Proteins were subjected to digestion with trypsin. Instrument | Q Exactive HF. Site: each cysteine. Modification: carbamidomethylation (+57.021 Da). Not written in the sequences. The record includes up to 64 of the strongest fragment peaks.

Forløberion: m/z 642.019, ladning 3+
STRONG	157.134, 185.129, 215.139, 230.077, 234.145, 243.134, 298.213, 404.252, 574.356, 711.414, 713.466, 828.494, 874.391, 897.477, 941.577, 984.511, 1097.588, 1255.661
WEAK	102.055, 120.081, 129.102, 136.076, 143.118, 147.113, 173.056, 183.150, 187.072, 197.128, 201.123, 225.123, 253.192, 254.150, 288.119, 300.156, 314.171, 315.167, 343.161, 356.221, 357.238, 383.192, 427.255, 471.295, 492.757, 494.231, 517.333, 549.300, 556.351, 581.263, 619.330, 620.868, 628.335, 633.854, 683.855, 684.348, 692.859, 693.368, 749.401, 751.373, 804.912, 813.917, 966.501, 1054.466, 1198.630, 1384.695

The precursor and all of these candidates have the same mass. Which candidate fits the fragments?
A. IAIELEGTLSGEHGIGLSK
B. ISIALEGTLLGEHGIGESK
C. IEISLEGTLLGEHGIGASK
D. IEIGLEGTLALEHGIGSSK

(A)
Matched b and y ions by option: 20 for A, 3 for B, 5 for C and 4 for D.

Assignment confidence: 99%
Ion assignments:
102.055,immonium E
129.102,y1-H2O
147.113,y1
157.134,a2
185.129,b2
187.072,internal EG
197.128,internal TL-H2O
201.123,internal LS
215.139,internal TL
225.123,internal IE-H2O
234.145,y2
243.134,internal IE
288.119,internal EGT
298.213,b3
300.156,internal LEG
314.171,internal AIE
356.221,internal IEL
404.252,y4
427.255,b4
492.757,y10++
517.333,y5
549.300,y11++
556.351,y6-H2O
574.356,y6
619.330,y13-H2O++
628.335,y13++
683.855,y14-H2O++
684.348,y14-NH3++
692.859,y14++
711.414,y7
749.401,y15++
804.912,y16-H2O++
813.917,y16++
897.477,y9
966.501,y10-H2O
984.511,y10
1097.588,y11
1255.661,y13
1384.695,y14